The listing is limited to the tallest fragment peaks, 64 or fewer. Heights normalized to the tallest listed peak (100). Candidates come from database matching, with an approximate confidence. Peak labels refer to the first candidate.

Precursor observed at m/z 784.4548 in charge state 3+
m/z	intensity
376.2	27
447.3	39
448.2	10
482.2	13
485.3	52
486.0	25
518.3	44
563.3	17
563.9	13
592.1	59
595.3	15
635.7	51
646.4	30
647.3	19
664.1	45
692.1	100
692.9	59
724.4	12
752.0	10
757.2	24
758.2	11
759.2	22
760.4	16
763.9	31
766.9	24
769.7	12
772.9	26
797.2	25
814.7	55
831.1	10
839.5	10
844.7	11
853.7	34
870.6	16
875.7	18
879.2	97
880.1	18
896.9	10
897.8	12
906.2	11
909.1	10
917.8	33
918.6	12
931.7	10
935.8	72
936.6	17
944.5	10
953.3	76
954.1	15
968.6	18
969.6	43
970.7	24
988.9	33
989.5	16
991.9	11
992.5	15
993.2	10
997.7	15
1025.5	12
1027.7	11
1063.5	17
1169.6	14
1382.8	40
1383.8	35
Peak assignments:
ion	m/z
y1 +K[TMT6plex]	376.2
y2 +A	447.3
y3 +A	518.3
y4 +Q	646.4
y7 +PLL	969.6
y7²⁺	485.3
y9²⁺ +GR	592.1
y10²⁺ +S	635.7
y11²⁺ +G	664.1
y13²⁺ +EG	757.2
y14²⁺ +D	814.7
y15²⁺ +E	879.2
y16²⁺ +L	935.8
y17²⁺ +L	992.5
y18²⁺ +A	1027.7
b5	482.2
b6 +L	595.3
b7 +E	724.4
b8 +D	839.5
b9 +E	968.6
b10 +G	1025.5
b12 +GS	1169.6
b14 +GR	1382.8
b14²⁺	692.1
b16²⁺ +PL	797.2
b17²⁺ +L	853.7
b18²⁺ +Q	917.8
b19²⁺ +A	953.3
b20²⁺ +A	988.9
b17-H2O²⁺	844.7
y2 iso1	448.2
y7 iso1	970.7
Match: LLAALLEDEGGSGRPLLQAAK[TMT6plex]
Conf.: 0.99
Formula: C101[13C]4H180N27[15N]O32; Share of listed intensity explained: 67%; Bonds covered: 16 of 20; Protein match: Talin-1 (TLN1, Q9Y490); Precursor neutral mass: 2350.343 Da; Residues the ladder does not order: L1-A3, G13-R14, P15-L16

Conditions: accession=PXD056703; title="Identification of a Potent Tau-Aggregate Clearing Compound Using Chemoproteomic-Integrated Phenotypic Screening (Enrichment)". Source organism: Homo sapiens. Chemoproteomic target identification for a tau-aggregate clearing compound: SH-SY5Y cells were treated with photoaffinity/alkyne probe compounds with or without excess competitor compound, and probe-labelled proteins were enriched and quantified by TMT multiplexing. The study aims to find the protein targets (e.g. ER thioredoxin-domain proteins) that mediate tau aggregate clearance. Sample conditions: strain: SH-SY5Y; material: cell lysate; extract: streptavidin enrichment of probe-labelled proteins. Digestion protease: trypsin. Mass spectrometer Orbitrap Fusion Lumos, fragmentation CID. The fragment scans are low resolution (about ±0.5 m/z).